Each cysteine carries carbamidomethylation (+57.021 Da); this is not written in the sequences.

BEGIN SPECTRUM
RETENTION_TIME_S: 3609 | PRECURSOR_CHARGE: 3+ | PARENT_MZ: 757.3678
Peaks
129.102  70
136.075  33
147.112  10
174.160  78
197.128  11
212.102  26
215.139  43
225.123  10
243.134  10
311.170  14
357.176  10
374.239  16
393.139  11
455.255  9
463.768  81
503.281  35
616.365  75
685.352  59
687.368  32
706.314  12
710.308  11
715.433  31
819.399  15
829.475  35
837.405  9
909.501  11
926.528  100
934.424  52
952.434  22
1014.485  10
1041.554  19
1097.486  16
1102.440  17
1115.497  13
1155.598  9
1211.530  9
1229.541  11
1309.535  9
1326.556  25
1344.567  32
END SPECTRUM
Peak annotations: 147.112 [y1 +K], 374.239 [y3 +NL], 503.281 [y4 +E], 616.365 [y5 +I], 715.433 [y6 +V], 829.475 [y7 +N], 926.528 [y8 +P], 463.768 [y8++], 1041.554 [y9 +D], 1155.598 [y10 +N], 1014.485 [y18++], 243.134 [b2 +EL], 837.405 [b8], 952.434 [b9 +D], 1115.497 [b10 +Y], 1229.541 [b11 +N], 1344.567 [b12 +D], 129.102 [y1-H2O], 909.501 [y8-NH3], 455.255 [y8-NH3++], 225.123 [b2-H2O], 706.314 [b7-H2O], 819.399 [b8-H2O], 934.424 [b9-H2O], 1097.486 [b10-H2O], 1211.530 [b11-H2O], 1326.556 [b12-H2O], 215.139 [a2], 212.102 [int. PN], 311.170 [int. PNV], 357.176 [int. IEN], 393.139 [int. DYN], 136.075 [immonium Y]
Best match: ELGADHTLDYNDPNVIENLK
Estimated confidence: 99%
Chemical formula: C98H152N26O36
Monoisotopic mass: 2269.0863 Da
Error: -2.1 ppm
Bonds covered: 12 of 19
From protein: Ifr2p (IFR2, A0A1D8PSE7)
Location: 202-221
Measured neutral mass: 2269.082 Da
Order taken from the database: E1-L2, G3-L8, N18-L19

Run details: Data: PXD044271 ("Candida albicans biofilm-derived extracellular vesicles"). The sample was obtained from Candida albicans. Peptides were generated by digestion with trypsin. Acquisition instrument: Q Exactive HF.